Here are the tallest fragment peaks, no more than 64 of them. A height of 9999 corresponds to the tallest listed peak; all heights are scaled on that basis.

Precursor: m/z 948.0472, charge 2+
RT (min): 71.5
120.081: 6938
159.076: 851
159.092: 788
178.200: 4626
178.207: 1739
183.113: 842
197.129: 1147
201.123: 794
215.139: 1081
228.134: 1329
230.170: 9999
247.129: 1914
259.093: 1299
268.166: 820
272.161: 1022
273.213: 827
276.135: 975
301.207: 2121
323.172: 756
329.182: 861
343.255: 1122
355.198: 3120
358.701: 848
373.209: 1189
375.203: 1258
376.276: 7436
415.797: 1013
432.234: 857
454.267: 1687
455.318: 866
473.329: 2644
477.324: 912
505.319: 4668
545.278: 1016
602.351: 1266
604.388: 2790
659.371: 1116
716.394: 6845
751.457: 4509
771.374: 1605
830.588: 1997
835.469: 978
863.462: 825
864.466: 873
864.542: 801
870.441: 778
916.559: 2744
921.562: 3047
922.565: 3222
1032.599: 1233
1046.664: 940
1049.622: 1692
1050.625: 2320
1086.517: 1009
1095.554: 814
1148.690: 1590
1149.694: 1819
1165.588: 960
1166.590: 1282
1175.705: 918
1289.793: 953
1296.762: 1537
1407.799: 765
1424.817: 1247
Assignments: 120.081 -> immonium F | 159.076 -> b2 | 230.170 -> intact tag | 272.161 -> b3 | 329.182 -> TVQ internal | 355.198 -> b4-H2O | 373.209 -> b4 | 375.203 -> VQF internal | 376.276 -> y1 | 454.267 -> b5-H2O | 505.319 -> y2 | 604.388 -> y3 | 751.457 -> y4 | 864.542 -> y5 | 921.562 -> y6 | 922.565 -> y6 iso1 | 1032.599 -> y7-NH3 | 1049.622 -> y7 | 1148.690 -> y8 | 1149.694 -> y8 iso1
Putative IDs:
  SALTVQFVQGIFVEK(+229.16)	very high, 99%
Monoisotopic mass: 1894.0767 Da
Intensity explained: 49%
Bonds covered: 11 of 14
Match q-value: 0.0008
Observed mass: 1894.080 Da
Residues the ladder does not order: S1-A2, V5-F7

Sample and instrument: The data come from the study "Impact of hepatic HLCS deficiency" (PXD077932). This one is from Mus musculus. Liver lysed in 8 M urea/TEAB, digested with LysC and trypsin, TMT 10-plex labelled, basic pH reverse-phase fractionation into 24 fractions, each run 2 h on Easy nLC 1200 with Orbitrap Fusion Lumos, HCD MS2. Sample details: run type: fraction series; material: liver; genotype: Hlcs floxed; time: 24 h fasted; tmt mix: eGFP-injected control and iCre-injected Hlcs liver knockout; fraction: 9. Proteolytic enzyme: trypsin. The instrument was Orbitrap Fusion Lumos, and the fragmentation method was HCD.